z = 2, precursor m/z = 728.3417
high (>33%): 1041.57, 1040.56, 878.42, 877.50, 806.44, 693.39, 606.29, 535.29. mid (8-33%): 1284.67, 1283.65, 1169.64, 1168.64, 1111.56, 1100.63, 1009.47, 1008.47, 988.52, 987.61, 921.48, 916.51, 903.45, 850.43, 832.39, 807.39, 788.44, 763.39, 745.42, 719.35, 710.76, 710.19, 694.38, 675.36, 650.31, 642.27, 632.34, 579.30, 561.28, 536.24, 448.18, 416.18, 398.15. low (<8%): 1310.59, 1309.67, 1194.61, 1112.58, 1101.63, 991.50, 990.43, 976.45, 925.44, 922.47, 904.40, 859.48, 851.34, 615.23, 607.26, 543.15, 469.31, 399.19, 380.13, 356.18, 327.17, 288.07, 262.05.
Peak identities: 262.05 [y2] | 288.07 [b3] | 327.17 [b4-H2O] | 398.15 [b5-H2O] | 416.18 [b5] | 448.18 [y3] | 535.29 [y4] | 536.24 [y4 13C] | 561.28 [b6-H2O] | 579.30 [b6] | 606.29 [y5] | 607.26 [y5 13C] | 632.34 [b7-H2O] | 642.27 [y12²⁺] | 650.31 [b7] | 675.36 [y6-H2O] | 693.39 [y6] | 694.38 [y6 13C] | 719.35 [parent-H2O²⁺] | 745.42 [b8-H2O] | 763.39 [b8] | 788.44 [y7-H2O] | 806.44 [y7] | 807.39 [y7 13C] | 832.39 [b9-H2O] | 850.43 [b9] | 851.34 [b9 13C] | 859.48 [y8-H2O] | 877.50 [y8] | 878.42 [y8 13C] | 903.45 [b10-H2O] | 904.40 [b10-H2O 13C] | 921.48 [b10] | 922.47 [b10 13C] | 990.43 [b11-H2O] | 1008.47 [b11] | 1009.47 [b11 13C] | 1040.56 [y9] | 1041.57 [y9 13C] | 1111.56 [y10] | 1112.58 [y10 13C] | 1168.64 [y11] | 1169.64 [y11 13C] | 1194.61 [b12] | 1283.65 [y12] | 1284.67 [y12 13C] | 1309.67 [b13] | 1310.59 [b13 13C]
What it could be:
1) TADGAYALSASWDK - 0.99
Formula: C64H94N16O23 | Calculated monoisotopic mass: 1454.6678 Da | Backbone bonds with an ion: 12 of 13 | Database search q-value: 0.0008 | Taxon: Saccharomyces cerevisiae

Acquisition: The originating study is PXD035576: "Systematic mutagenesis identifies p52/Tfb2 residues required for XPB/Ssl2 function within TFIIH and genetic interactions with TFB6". This sample is of Saccharomyces cerevisiae origin. Recorded for this sample: material: Rad3-protein A immunoprecipitate (TFIIH) from whole-cell extract; medium: CSM minus leucine; extract: IgG pull-down, TEV elution, trypsin digest. The proteins had been digested by trypsin. Spectrometer: Orbitrap Eclipse. Fragment m/z values are accurate only to about 0.5.